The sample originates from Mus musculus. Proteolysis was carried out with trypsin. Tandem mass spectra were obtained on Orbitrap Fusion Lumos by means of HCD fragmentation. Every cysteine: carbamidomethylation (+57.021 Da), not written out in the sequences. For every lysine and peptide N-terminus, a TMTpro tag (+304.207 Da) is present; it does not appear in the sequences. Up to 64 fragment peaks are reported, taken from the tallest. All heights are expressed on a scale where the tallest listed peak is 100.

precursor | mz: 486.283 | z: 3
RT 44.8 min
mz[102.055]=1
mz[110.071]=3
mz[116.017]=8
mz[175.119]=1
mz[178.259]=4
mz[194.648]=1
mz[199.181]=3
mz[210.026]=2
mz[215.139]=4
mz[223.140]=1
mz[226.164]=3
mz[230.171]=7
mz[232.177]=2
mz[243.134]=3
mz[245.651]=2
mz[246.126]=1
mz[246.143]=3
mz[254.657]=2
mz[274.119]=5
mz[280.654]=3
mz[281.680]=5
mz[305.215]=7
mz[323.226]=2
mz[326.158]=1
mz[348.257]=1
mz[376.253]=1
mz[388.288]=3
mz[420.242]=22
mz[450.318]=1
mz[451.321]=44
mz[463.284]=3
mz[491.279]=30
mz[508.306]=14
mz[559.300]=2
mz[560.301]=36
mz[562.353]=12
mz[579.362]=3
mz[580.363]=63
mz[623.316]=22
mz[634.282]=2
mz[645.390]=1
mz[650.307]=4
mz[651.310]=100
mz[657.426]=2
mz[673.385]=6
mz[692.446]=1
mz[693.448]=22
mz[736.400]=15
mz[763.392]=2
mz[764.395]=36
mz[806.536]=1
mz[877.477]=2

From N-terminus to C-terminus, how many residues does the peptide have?
Its length is 7 residues.

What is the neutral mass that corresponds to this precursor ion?
Result 1455.827 Da; calc: (m/z − 1.00728) × 3.

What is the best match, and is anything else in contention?
1. DACIIEK: 99%

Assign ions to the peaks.
b3 651.310; y2 580.363; y1 451.321; b4 764.395; b2 491.279; b1 420.242; a3 623.316; y3 693.448; a4 736.400; y2-18 562.353; cleaved tag 305.215; y2-18^2 281.680; internal-IE-28 215.139; internal-IE 243.134; y1^2 226.164; a2 463.284; b5 877.477; immonium E 102.055; y4 806.536

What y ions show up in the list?
y1, y2, y3 and y4.

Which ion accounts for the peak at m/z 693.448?
Identity of m/z 693.448: y3 - the last 3 residues (IEK), charge 1+.

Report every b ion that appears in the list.
b1, b2, b3, b4 and b5.